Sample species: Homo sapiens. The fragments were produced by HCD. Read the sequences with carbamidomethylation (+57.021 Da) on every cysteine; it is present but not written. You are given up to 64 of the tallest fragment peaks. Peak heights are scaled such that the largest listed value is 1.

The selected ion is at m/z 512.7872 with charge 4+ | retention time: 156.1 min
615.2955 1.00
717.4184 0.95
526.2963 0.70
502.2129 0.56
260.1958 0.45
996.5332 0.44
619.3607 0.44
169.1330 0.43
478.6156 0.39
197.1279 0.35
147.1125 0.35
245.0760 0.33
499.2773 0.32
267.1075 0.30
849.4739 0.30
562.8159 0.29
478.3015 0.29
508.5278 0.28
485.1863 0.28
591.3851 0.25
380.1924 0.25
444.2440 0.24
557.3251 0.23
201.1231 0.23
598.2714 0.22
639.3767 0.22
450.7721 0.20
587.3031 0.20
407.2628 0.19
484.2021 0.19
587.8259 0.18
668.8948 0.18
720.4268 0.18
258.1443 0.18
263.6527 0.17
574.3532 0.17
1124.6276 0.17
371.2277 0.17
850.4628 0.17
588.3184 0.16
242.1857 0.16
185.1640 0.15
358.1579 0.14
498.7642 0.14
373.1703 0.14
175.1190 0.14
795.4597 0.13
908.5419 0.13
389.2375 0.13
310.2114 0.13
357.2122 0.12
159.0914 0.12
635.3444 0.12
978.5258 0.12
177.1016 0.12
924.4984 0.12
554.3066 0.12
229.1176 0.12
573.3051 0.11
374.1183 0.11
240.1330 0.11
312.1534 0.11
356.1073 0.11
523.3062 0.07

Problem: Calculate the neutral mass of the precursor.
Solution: In daltons, 2047.120, from (m/z − 1.00728) × 4.

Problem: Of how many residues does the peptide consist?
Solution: It has 17 residues.

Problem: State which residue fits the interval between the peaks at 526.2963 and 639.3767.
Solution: The step is 113.0804; leucine or isoleucine (L/I) has residue mass 113.0841 and matches it.

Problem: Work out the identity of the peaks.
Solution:
147.1125 → y1+
169.1330 → internal PV-CO
197.1279 → internal PV
240.1330 → b2-H2O+
242.1857 → y2-H2O+
245.0760 → internal ED
258.1443 → b2+
260.1958 → y2+
263.6527 → y4++
267.1075 → internal HE
310.2114 → internal IPV
356.1073 → internal EDE-H2O
357.2122 → internal LKD
358.1579 → internal DEI
371.2277 → y3-H2O+
373.1703 → b3+
374.1183 → internal EDE
380.1924 → internal IHE
389.2375 → y3+
478.6156 → y12+++
484.2021 → b4-H2O+
485.1863 → b4-NH3+
502.2129 → b4+
508.5278 → prec-NH3++++
526.2963 → y4+
554.3066 → y9-NH3++
562.8159 → y9++
587.3031 → a5+
598.2714 → b5-NH3+
615.2955 → b5+
619.3607 → y10++
639.3767 → y5+
668.8948 → y11++
717.4184 → y12++
924.4984 → b8+
978.5258 → y8-H2O+
996.5332 → y8+
1124.6276 → y9+

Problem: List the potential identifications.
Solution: KEDEIPVLKDELIHELK, secure

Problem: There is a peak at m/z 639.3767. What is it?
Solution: The peak at m/z 639.3767 is y5+: the last 5 residues (IHELK), charge 1+.

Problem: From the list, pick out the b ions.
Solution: b2, b3, b4, b5 and b8.

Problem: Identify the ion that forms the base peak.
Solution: Identity of m/z 615.2955: b5+ - the first 5 residues (KEDEI), charge 1+.

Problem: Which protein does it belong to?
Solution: Eukaryotic translation initiation factor 5B (EIF5B, O60841), residues 952 to 968.